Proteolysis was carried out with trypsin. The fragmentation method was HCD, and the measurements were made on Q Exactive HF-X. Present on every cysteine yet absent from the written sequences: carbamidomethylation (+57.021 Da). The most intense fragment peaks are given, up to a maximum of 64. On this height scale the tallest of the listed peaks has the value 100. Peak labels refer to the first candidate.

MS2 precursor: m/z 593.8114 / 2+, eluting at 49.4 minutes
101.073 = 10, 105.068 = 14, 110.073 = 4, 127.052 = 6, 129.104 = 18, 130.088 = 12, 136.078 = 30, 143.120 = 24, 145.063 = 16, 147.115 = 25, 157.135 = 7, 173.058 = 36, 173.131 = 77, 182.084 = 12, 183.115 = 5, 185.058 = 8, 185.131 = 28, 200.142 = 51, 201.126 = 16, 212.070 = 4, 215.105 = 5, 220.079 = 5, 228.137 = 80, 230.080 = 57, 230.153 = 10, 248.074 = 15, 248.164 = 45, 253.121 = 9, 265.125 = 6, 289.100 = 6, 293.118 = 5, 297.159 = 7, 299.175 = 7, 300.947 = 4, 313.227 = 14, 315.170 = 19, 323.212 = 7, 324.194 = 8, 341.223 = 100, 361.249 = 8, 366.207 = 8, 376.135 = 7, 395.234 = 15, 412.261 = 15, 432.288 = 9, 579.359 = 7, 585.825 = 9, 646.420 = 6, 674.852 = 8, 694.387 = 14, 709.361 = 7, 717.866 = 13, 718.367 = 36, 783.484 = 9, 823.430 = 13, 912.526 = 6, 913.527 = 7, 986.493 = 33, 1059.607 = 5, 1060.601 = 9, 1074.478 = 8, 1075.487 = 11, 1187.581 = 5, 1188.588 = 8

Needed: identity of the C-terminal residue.
It is lysine (K).

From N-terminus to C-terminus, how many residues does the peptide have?
Length: 10 residues.

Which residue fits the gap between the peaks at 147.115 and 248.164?
gap=101.049; residue=threonine (T); residue mass=101.048

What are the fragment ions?
y1	147.115
y2	248.164
y3	395.234
y5	579.359
y6	694.387
y7	823.430
y8	986.493
b2	201.126
y1-H2O	129.104
y1-NH3	130.088
y2-H2O	230.153
b2-H2O	183.115
a2	173.131
immonium Y	136.078

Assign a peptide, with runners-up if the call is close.
1. SIYEDALFTK: 99%
Further peaks fit a co-eluting peptide: DGGLSCQFEHTLAITK (3+, m/z 592.97): b2 173.058, b3 230.080, y3 361.249, y4 432.288, y6 646.420, y7 783.484, y8 912.526